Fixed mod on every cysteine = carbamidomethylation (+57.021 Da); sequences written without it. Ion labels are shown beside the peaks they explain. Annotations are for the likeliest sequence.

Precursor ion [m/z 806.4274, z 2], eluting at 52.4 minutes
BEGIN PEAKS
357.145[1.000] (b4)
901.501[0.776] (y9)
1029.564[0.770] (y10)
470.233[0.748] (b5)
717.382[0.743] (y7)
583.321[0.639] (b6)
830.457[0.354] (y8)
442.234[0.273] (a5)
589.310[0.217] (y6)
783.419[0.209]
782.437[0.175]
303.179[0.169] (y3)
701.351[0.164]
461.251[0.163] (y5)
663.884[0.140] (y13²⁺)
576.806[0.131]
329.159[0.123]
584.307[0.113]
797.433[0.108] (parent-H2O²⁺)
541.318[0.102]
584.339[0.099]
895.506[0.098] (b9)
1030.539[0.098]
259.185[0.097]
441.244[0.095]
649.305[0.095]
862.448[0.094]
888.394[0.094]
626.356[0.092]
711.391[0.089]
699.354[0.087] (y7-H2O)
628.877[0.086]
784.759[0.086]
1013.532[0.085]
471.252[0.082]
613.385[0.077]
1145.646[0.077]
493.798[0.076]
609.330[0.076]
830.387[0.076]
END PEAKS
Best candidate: [-17.0265]-QSSALLQALQQSAAGR
Match confidence: 0.99
Mods: cyclisation to pyroglutamate on the N-terminus | Formula: C67H114N22O24 | Calculated mass: 1610.8376 Da | Precursor mass error: +1.6 ppm | Bonds covered: 10 of 15 | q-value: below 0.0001 | Neutral mass: 1610.840 Da

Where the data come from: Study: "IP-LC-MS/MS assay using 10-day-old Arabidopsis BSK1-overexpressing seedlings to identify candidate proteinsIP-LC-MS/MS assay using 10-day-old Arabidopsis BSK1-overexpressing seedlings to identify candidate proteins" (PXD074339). Derived from Arabidopsis thaliana. Seedling proteins extracted in sucrose/Tris buffer, anti-GFP magnetic bead immunoprecipitation, DTT reduction, iodoacetamide alkylation, trypsin digestion; Easy-nLC 1200 coupled to timsTOF Pro LC-MS/MS. The sample: material: seedlings; time: 10 days; extract: anti-GFP immunoprecipitation. The enzyme used for digestion was trypsin. Recorded with CID fragmentation (instrument: timsTOF Pro).